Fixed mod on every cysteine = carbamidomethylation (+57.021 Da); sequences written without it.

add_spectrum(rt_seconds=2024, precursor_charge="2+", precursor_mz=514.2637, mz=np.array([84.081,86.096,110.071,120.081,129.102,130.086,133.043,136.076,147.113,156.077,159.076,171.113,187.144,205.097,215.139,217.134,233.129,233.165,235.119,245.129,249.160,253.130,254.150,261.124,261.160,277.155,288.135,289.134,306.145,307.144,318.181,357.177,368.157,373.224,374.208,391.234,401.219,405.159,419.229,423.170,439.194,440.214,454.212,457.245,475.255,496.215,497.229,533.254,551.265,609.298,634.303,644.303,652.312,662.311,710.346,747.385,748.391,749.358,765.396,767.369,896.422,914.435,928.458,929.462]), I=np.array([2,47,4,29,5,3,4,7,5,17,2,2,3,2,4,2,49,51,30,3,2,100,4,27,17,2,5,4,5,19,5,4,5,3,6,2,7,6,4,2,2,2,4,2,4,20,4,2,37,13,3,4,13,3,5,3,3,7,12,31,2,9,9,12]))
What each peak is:
- y1, 156.077
- y2, 253.130
- y3, 368.157
- y4, 439.194
- y5, 496.215
- y6, 609.298
- y7, 710.346
- y8, 767.369
- y9, 914.435
- b2, 261.160
- b3, 318.181
- b4, 419.229
- y2-H2O, 235.119
- y8-H2O, 749.358
- y9-H2O, 896.422
- b4-H2O, 401.219
- a2, 233.165
- a4, 391.234
- int(GT), 159.076
- int(LG), 171.113
- int(TL-CO), 187.144
- int(FG), 205.097
- int(TL), 215.139
- int(FGT-H2O), 288.135
- int(FGT), 306.145
- int(LGAD), 357.177
- Imm-L/I, 86.096
- Imm-H, 110.071
- Imm-F, 120.081
Ranked matches:
* IFGTLGADPH [0.99]
PTMs: none
Formula: C47H70N12O14
Monoisotopic mass: 1026.5134 Da
Mass error: -0.6 ppm
Share of listed intensity explained: 61%
Measured neutral mass: 1026.513 Da
Cleavage: one end was not made by the enzyme
Order not fixed by the main ion series: none

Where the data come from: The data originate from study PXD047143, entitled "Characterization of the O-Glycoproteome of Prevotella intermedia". The specimen is from Prevotella intermedia ATCC 25611 = DSM 20706. Conditions of this sample: strain: ATCC 25611. The digestion used trypsin. Instrument used: Orbitrap Fusion Lumos.